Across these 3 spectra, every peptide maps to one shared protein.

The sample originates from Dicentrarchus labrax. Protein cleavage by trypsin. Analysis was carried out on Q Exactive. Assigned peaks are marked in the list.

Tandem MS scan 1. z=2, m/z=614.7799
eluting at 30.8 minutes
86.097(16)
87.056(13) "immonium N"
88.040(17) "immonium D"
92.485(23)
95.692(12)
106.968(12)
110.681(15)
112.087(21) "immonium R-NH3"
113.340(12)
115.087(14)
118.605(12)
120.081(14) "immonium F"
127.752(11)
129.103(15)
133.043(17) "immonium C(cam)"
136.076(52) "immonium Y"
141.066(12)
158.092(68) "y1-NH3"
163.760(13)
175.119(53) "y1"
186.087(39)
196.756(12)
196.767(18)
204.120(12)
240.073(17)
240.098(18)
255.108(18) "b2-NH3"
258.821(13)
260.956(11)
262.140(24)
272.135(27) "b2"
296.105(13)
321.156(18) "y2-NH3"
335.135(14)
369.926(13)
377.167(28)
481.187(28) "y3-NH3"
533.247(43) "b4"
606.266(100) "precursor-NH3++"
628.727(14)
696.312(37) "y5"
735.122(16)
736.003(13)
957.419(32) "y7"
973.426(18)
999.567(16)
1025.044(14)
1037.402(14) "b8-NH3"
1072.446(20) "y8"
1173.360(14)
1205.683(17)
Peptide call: RDFNPTC[Carbamidomethyl]YR (very high, 99%)

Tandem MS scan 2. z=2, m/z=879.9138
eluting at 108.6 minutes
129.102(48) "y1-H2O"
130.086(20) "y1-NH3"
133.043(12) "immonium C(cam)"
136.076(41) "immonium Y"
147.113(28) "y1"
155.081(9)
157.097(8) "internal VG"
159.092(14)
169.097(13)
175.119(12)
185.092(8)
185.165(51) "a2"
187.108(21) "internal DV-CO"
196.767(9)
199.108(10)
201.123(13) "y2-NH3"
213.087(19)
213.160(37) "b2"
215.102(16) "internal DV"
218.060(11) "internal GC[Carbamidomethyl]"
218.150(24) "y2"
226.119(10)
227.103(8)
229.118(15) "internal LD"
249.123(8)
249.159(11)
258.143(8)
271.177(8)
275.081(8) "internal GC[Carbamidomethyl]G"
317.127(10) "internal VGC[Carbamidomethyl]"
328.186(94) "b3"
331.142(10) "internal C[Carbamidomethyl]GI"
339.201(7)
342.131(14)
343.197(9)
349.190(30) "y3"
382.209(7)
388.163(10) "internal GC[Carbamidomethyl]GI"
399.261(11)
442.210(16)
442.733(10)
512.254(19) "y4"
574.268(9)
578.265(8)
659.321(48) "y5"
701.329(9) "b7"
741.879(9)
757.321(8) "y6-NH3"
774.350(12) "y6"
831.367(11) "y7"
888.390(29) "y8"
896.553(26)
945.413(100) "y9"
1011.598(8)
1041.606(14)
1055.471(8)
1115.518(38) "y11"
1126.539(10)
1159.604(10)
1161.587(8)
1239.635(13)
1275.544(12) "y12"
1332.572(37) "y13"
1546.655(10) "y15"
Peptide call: VLDVGC[Carbamidomethyl]GIGGGDFYMAK (very high, 99%)

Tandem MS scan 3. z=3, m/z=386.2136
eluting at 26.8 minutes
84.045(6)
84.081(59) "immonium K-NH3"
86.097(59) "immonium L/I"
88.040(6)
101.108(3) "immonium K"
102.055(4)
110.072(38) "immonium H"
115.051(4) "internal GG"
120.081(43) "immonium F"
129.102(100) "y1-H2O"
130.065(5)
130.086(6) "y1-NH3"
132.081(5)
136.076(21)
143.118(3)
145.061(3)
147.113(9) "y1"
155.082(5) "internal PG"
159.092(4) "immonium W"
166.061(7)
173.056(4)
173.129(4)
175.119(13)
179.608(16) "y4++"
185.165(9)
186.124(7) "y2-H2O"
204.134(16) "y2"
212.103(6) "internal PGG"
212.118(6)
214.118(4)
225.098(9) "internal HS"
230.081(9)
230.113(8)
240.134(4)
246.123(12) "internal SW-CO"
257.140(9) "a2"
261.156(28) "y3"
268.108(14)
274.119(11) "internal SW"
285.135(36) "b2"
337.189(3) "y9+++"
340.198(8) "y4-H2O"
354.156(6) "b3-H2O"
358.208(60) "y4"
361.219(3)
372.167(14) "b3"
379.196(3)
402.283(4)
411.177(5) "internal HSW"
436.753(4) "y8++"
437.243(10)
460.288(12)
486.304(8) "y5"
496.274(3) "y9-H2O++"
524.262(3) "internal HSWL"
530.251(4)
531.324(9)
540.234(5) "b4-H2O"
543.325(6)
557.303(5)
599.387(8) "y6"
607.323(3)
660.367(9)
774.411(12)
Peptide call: FHSWLKPGGK (very high, 99%)

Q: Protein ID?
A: phosphoethanolamine N-methyltransferase (pmt, A0A8C4GPJ6).

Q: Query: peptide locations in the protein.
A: RDFNPTCYR (160-168), VLDVGCGIGGGDFYMAK (283-299), FHSWLKPGGK (369-378).

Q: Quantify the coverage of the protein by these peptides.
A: Coverage: 36 of 518 residues, 7%.